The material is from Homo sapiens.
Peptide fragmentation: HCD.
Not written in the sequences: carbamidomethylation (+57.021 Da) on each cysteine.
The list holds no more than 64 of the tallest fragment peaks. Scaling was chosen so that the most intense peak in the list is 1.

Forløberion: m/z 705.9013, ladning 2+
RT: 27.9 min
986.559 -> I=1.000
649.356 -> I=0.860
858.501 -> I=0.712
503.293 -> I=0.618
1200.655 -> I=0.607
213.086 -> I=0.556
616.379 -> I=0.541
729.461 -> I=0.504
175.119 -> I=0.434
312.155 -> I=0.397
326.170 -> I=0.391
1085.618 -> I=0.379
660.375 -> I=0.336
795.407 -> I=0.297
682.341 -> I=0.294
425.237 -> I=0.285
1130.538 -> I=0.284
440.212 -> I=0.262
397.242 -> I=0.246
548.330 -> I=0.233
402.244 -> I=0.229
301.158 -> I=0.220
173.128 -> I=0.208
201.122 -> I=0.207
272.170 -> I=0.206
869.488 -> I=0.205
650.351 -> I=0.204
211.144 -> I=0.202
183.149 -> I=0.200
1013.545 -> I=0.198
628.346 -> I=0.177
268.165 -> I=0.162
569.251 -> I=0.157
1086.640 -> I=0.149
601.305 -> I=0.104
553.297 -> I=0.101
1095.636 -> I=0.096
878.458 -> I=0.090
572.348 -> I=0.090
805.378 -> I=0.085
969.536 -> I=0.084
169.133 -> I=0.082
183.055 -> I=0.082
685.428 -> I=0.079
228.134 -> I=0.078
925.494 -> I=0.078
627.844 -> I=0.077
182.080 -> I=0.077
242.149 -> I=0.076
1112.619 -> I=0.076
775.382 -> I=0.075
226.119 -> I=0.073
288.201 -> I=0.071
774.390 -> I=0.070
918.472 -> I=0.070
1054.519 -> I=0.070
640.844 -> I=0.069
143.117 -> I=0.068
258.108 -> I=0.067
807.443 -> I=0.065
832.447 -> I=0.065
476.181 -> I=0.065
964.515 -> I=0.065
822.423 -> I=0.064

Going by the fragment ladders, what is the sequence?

Converting the precursor at m/z 705.9013 (2+) to neutral mass gives 1409.788 Da.

y series, C-terminal residue first, counted from water plus a proton (19.018):
y1 175.119: +156.101 = R
y3 402.244: +227.125 = a gap, perhaps A + R, or L/I + N, or Q + V
y4 503.293: +101.049 = T
y5 616.379: +113.086 = L/I
y6 729.461: +113.082 = L/I
y7 858.501: +129.040 = E
y8 986.559: +128.058 = Q
y9 1085.618: +99.059 = V
y10 1200.655: +115.037 = D
MH+ exceeds the last y ion by 210.14, corresponding to a gap, perhaps L/I + P

We read the b series from the N-terminus, starting from a proton (1.007):
b2 211.144: +210.137 = a gap, perhaps L/I + P
b3 326.170: +115.026 = D
b4 425.237: +99.067 = V
b5 553.297: +128.060 = Q
b6 682.341: +129.044 = E

Combined: <210.137>DVQELLT<227.125>R. These steps give only the mass of each gap. Mass does not tell L from I, so L stands for either.

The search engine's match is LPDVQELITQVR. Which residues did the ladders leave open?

The gap of 210.137 is LP, calculated 210.137.
The gap of 227.125 is QV, calculated 227.127.
The whole peptide comes to 1409.788 Da, against 1409.788 measured.

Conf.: 0.99
Identified fragments:
ion	m/z
y1 +R	175.119
y3 +QV	402.244
y4 +T	503.293
y5 +I	616.379
y6 +L	729.461
y7 +E	858.501
y8 +Q	986.559
y9 +V	1085.618
y10 +D	1200.655
y11²⁺ +P	649.356
b2 +LP	211.144
b3 +D	326.170
b4 +V	425.237
b5 +Q	553.297
b6 +E	682.341
y8-NH3	969.536
y11-NH3²⁺	640.844
a2	183.149
a4	397.242
int PD	213.086
int VQ	228.134
int QE	258.108
int PDV	312.155
int PDVQ	440.212
int PDVQE	569.251